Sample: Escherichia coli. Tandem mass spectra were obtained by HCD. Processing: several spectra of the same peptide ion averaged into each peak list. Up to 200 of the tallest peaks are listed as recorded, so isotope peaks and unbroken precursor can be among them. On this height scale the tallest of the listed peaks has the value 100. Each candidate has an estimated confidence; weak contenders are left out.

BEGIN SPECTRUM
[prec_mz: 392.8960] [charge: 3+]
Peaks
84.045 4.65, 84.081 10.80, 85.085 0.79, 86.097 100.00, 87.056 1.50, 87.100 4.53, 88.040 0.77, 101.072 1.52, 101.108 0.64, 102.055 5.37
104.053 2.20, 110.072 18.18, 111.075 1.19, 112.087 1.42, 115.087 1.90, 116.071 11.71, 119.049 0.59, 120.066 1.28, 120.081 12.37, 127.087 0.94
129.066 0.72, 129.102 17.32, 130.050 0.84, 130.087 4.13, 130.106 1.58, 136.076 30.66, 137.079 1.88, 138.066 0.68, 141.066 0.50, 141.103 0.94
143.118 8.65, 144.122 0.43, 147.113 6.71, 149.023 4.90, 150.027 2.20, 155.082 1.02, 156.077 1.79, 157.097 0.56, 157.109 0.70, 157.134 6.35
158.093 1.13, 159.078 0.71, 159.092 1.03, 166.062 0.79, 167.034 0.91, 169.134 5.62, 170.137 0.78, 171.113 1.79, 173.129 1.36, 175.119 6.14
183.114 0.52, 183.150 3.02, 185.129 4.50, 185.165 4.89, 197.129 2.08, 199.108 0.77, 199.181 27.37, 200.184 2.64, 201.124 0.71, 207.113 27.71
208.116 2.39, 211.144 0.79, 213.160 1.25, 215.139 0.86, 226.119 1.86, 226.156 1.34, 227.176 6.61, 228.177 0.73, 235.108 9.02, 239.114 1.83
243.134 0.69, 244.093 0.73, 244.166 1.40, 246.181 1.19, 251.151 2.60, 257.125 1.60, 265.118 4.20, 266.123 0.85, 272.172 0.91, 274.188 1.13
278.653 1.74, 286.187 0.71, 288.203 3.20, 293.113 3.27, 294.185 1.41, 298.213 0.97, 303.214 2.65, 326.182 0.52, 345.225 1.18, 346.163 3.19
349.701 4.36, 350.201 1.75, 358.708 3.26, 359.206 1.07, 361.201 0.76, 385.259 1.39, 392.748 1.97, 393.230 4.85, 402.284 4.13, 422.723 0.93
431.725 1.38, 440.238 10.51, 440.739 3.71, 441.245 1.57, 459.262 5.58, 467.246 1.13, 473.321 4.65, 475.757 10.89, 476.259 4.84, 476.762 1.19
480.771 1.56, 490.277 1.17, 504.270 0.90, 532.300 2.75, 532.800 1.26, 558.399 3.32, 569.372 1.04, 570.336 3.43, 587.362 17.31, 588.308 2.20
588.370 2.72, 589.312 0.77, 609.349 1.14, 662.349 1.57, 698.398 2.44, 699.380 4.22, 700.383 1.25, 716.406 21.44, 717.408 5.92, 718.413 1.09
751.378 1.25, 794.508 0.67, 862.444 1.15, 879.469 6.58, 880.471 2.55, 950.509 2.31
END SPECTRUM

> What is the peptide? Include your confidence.
LLAYENAVRK [very high, 99%]

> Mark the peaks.
  86.097 L/I immonium
  136.076 Y immonium
  207.113 int AY-CO
  199.181 a2
  716.406 y6
  129.102 y1-H2O
  587.362 y5
  475.757 y8 2+
  84.081 K-NH3 immonium
  440.238 y7 2+
  235.108 int AY
  143.118 int AV-CO
  147.113 y1
  227.176 b2
  879.469 y7
  157.134 int LA-CO
  717.408 y6 M+1
  102.055 E immonium
  476.259 y8 2+ M+1
  84.045 E-H2O immonium
  473.321 y4
  87.100 L/I immonium M+1
  185.129 int LA
  349.701 y6-H2O 2+
  699.380 y6-NH3
  265.118 int YE-CO
  130.087 y1-NH3
  402.284 y3
  440.739 y7 2+ M+1
  570.336 y5-NH3
  293.113 int YE
  358.708 y6 2+
  532.300 y9 2+
  588.370 y5 M+1
  303.214 y2
  200.184 a2 M+1
  880.471 y7 M+1
  698.398 y6-H2O
  208.116 int AY-CO M+1
  950.509 y8
  137.079 Y immonium M+1
  171.113 int AV
  350.201 y6-H2O 2+ M+1
  130.106 y1-H2O M+1
  441.245 y7 2+ M+2
  87.056 N immonium
  112.087 R-NH3 immonium
  294.185 y5 2+
  385.259 y3-NH3
  431.725 y7-NH3 2+
  532.800 y9 2+ M+1
  700.383 y6-NH3 M+1
  476.762 y8 2+ M+2
  862.444 y7-NH3
  467.246 y8-NH3 2+
  718.413 y6 M+2
  359.206 y6 2+ M+1
  298.213 b3
  266.123 int YE-CO M+1
  85.085 K-NH3 immonium M+1
  244.093 int EN
  228.177 b2 M+1
  286.187 y2-NH3
  101.108 K immonium
  144.122 int AV-CO M+1

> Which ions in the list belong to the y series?
y1, y2, y3, y4, y5, y6, y7, y8 and y9.

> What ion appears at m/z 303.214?
The annotation at m/z 303.214 is y2, which stands for the last 2 residues (RK), charge 1+.